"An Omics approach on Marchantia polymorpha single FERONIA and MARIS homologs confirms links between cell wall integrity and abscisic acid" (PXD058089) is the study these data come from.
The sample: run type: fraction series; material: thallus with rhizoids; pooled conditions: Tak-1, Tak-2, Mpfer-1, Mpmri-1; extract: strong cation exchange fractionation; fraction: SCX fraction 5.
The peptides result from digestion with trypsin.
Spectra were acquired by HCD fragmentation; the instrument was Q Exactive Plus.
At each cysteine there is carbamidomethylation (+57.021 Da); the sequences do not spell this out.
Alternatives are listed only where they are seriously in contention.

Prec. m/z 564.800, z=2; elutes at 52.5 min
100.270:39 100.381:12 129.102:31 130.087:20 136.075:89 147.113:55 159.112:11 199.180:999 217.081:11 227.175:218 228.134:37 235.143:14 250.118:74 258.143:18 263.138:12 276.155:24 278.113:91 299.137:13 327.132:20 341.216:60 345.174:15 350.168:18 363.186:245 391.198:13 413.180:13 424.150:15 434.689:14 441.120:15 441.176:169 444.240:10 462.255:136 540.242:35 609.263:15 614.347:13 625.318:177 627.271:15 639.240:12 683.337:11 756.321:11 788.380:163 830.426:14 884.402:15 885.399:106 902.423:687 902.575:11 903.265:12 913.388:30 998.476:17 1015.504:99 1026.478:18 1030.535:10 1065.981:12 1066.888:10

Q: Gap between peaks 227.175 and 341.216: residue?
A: Peak-to-peak difference 114.041; matches asparagine (N), residue mass 114.043.

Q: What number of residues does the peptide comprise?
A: Residue count: 9.

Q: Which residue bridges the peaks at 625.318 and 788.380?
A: gap=163.062; residue=tyrosine (Y); residue mass=163.063

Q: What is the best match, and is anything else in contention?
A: LINYYVSEK
Probability: 0.99

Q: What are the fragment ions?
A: 129.102 = y1-H2O+; 130.087 = y1-NH3+; 136.075 = imm(Y); 147.113 = y1+; 199.180 = a2+; 217.081 = int(SE); 227.175 = b2+; 228.134 = int(IN); 235.143 = int(YV-CO); 250.118 = int(NY-CO); 258.143 = y2-H2O+; 263.138 = int(YV); 276.155 = y2+; 278.113 = int(NY); 299.137 = int(YY-CO); 327.132 = int(YY); 341.216 = b3+; 345.174 = y3-H2O+; 350.168 = int(YVS); 363.186 = y3+; 391.198 = int(INY); 441.176 = int(NYY); 444.240 = y4-H2O+; 462.255 = y4+; 540.242 = int(NYYV); 625.318 = y5+; 788.380 = y6+; 885.399 = y7-NH3+; 902.423 = y7+; 998.476 = y8-NH3+; 1015.504 = y8+

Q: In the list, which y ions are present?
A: y1, y2, y3, y4, y5, y6, y7 and y8.